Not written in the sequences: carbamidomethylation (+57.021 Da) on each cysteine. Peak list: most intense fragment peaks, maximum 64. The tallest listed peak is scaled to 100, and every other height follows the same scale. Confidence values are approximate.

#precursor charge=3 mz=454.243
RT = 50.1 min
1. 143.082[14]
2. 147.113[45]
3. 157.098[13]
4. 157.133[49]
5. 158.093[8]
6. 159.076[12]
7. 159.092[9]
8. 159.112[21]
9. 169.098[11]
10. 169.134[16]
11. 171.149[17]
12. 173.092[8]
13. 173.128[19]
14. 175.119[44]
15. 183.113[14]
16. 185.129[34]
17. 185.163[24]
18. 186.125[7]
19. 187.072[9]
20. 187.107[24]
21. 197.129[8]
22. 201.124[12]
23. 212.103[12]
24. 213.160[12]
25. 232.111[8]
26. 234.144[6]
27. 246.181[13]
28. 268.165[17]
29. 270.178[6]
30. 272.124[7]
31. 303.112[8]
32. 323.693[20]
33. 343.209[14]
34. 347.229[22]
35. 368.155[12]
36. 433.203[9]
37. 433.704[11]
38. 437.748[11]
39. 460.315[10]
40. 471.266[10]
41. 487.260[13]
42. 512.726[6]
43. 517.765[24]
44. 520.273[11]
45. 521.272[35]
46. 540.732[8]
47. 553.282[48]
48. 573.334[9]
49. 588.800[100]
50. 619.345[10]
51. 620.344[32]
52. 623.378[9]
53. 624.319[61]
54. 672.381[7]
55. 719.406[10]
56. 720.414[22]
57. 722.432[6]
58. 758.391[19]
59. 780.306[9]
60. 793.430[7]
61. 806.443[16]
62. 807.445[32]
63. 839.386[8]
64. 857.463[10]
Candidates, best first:
#1 LAAACVEFRPAR (secure, 99%)
Mods: only the fixed ones | Share of listed intensity explained: 39% | Bond coverage: 8 of 11 | Protein match: 1-deoxy-D-xylulose 5-phosphate reductoisomerase (dxr, Q1LNF2) | Residues: 42-53 | Organism: Cupriavidus metallidurans | Order not fixed by the main ion series: V6-E7, F8-R9, P10-A11
Annotation:
- 175.119: y1
- 343.209: y3
- 323.693: y5^2
- 437.748: y7^2
- 517.765: y8^2
- 553.282: y9^2
- 588.800: y10^2
- 624.319: y11^2
- 185.129: b2
- 158.093: y1-NH3
- 758.391: y6-NH3
- 857.463: y7-NH3
- 157.133: a2
- 303.112: internal-AAC

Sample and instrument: Sample origin: Cupriavidus metallidurans CH34. Experimental condition: medium: Tris-buffered mineral salt medium with sodium gluconate. Protease for the digest: trypsin. MS2 spectra: HCD, acquired on Orbitrap Exploris 480.